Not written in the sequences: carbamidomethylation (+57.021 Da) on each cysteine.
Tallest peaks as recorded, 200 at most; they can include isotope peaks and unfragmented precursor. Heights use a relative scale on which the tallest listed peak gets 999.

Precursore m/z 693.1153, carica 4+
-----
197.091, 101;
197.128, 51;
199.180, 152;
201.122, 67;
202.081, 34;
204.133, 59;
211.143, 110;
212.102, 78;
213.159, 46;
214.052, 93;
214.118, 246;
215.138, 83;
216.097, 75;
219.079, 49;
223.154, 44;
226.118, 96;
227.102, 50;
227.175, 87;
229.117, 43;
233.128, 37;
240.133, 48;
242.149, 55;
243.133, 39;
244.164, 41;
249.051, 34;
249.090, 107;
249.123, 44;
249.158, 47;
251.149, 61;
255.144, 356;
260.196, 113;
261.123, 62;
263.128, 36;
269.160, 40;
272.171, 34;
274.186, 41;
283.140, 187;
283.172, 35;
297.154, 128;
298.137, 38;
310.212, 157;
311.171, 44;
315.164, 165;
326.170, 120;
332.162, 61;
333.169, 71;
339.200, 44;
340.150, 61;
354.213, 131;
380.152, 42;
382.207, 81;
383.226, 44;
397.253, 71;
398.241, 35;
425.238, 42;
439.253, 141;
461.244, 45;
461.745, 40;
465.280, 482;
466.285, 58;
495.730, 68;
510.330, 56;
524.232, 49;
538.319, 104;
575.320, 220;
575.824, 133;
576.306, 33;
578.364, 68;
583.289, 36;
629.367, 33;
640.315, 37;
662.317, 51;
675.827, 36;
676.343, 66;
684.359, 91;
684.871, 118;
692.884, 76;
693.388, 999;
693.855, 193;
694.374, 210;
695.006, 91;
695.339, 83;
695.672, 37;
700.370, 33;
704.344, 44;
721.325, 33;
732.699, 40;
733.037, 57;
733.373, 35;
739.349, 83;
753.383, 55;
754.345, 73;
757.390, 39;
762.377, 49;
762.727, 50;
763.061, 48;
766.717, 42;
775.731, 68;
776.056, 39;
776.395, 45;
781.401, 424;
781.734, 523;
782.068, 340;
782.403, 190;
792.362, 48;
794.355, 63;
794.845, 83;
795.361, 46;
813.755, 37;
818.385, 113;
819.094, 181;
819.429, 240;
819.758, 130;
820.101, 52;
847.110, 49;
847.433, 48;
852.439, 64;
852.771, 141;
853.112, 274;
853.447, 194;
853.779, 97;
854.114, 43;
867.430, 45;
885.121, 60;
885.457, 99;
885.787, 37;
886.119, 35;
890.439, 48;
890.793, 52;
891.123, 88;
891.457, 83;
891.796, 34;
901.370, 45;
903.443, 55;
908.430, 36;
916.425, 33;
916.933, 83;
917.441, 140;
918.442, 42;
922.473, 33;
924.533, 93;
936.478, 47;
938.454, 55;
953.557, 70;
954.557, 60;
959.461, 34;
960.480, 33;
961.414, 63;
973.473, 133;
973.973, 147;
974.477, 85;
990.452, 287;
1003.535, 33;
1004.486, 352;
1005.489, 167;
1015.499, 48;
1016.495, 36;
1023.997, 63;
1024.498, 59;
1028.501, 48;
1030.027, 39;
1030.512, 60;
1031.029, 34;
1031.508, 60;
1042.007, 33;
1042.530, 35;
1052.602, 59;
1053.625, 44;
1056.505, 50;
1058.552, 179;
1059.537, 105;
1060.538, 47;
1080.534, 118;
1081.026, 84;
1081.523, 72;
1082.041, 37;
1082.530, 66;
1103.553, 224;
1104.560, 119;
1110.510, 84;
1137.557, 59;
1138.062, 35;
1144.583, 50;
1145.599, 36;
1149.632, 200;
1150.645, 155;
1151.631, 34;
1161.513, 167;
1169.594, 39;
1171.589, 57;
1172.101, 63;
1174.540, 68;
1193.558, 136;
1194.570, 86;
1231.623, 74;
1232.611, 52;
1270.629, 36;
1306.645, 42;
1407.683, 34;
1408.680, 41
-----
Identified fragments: 260.20: y2, 397.25: y3, 510.33: y4, 924.53: y8, 1149.63: y10, 575.32: y10^2, 700.37: y18^3, 1171.59: y21^2, 781.40: y21^3, 819.09: y22^3, 852.77: y23^3, 890.79: y24^3, 214.12: b2, 315.16: b3, 197.09: b2-NH3, 297.15: b3-H2O, 298.14: b3-NH3, 575.82: y10^2 13C, 781.73: y21^3 13C, 782.07: y21^3 13C2, 782.40: y21^3 13C3, 819.43: y22^3 13C, 819.76: y22^3 13C2, 853.11: y23^3 13C, 853.45: y23^3 13C2, 853.78: y23^3 13C3, 891.12: y24^3 13C, 891.46: y24^3 13C2, 891.80: y24^3 13C3, 1150.65: y10 13C
Best hit: VNTLGGEADRLQQTHPQNATQIHLK
Probability correct: 0.90
Next best: none
Molecular formula: C117H193N39O39
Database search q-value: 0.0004
From protein: Spectrin alpha chain, non-erythrocytic 1 (sptan1, A0A8M9PQF2)
Neutral mass: 2768.432 Da
Order taken from the database: G5-E7, A8-H15, P16-Q17, N18-Q21, L24-K25

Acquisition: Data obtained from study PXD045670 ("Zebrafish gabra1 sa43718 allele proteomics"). Sampled organism(s): Danio rerio. Recorded for this sample: material: whole brain homogenate. Proteolytic enzyme: trypsin. Measurements were performed with Q Exactive as the instrument.